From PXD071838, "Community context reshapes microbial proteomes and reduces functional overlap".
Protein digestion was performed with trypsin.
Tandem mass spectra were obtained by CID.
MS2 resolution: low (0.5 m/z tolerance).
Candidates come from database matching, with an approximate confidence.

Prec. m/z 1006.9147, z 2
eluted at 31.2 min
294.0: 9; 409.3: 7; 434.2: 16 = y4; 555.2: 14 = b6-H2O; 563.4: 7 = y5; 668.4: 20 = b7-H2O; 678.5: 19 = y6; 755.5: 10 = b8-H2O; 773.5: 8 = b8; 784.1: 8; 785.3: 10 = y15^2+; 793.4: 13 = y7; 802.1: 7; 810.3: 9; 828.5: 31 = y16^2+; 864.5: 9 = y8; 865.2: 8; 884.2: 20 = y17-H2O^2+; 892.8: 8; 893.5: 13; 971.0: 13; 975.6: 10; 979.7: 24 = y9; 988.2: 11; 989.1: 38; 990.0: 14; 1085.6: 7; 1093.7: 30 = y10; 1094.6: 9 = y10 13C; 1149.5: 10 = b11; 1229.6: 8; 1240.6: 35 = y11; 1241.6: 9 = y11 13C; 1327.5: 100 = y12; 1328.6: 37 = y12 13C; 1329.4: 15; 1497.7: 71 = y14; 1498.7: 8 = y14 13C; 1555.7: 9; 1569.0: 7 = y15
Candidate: EVESAGLSM[+15.9949]NDADDEASEK (secure, 99%)
Explained intensity: 73%
Cleavages seen: 12 of 18
Protein match: Na+/melibiose symporter (SAMN02745229_00953, A0A1M5W8T6)
Position in protein: 211-229
Observed mass: 2011.815 Da